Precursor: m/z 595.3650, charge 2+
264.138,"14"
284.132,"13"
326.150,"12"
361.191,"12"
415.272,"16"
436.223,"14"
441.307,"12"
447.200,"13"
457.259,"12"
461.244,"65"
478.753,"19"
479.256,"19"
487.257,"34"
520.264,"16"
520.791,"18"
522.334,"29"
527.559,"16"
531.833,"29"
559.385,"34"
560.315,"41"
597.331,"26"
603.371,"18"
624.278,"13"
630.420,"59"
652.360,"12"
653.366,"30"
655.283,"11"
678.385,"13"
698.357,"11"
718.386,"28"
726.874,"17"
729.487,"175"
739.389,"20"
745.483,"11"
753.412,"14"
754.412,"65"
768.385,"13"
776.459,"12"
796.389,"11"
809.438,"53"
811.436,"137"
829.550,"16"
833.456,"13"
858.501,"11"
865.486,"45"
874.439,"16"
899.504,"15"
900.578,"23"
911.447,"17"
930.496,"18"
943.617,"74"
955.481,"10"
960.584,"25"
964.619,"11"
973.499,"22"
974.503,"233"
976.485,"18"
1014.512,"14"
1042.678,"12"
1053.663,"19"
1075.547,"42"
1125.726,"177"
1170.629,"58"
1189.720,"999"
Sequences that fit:
- M(+15.99)VK(+86.04)VASLLVK: 0.90
Chemical formula: C54H100N12O15S; Matched intensity: 48%; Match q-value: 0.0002; Protein match: Hypoxanthine-guanine phosphoribosyltransferase (Hprt1, P00493); Protein positions: 157-166; Organism: Mus musculus; Stretches of unproven order: L7-K10
Fragment ions: 461.244 b3; 559.385 y5; 560.315 b4; 630.420 y6; 718.386 b6; 729.487 y7; 943.617 y8; 1042.678 y9; 1189.720 p

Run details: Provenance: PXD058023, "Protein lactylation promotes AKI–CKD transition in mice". The sample originates from Mus musculus. Experimental condition: material: kidney. Proteins were digested with trypsin. Tandem mass spectra were obtained on timsTOF Pro. Fragment peaks have been charge-reduced to 1+ wherever their charge could be determined.